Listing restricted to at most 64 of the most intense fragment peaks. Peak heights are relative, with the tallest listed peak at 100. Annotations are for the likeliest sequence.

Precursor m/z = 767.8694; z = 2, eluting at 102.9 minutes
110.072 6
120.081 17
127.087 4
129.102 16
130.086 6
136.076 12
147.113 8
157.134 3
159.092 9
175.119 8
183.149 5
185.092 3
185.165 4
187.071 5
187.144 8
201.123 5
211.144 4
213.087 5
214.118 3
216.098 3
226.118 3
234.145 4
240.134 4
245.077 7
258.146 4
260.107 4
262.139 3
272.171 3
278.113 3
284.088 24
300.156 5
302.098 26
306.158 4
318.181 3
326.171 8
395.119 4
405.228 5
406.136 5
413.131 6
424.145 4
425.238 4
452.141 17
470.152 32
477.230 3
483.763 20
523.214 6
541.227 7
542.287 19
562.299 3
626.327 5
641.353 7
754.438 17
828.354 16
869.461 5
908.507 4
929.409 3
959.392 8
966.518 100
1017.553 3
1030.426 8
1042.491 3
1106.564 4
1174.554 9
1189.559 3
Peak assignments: {"y8": 966.518, "b5": 470.152, "int. GDE": 302.098, "b3": 284.088, "y8++": 483.763, "y4": 542.287, "b5-H2O": 452.141, "y6": 754.438, "y1": 175.119, "int. PDL": 326.171, "int. DE": 245.077, "y5": 641.353, "b4": 413.131, "imm. H": 110.072, "y11++": 626.327, "y7": 869.461, "y3": 405.228, "int. EG": 187.071, "int. PD": 213.087, "y2": 306.158, "int. VPDL": 425.238, "b4-H2O": 395.119, "int. PDLVH": 562.299, "int. PD-CO": 185.092}
Ranked matches:
#1 (pyro)-QGDEGVPDLVHVMR: 99%
Molecular formula: C65H103N19O22S
Calculated monoisotopic mass: 1533.7246 Da
Precursor error: -0.2 ppm
Backbone bonds with an ion: 11 of 13
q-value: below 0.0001
Probable second peptide in the scan: FVIHEFEGTGGVAMGMYNTDK, charge 3, m/z 768.35; its peaks: y1 147.113, y2 262.139, y4 477.230, y7 828.354, y8 959.392, y9 1030.426, b11 1174.554

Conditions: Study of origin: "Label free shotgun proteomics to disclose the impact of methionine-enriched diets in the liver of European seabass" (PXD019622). Sample origin: Dicentrarchus labrax. Digestion of the proteins employed trypsin. What were the spectra measured on? Q Exactive.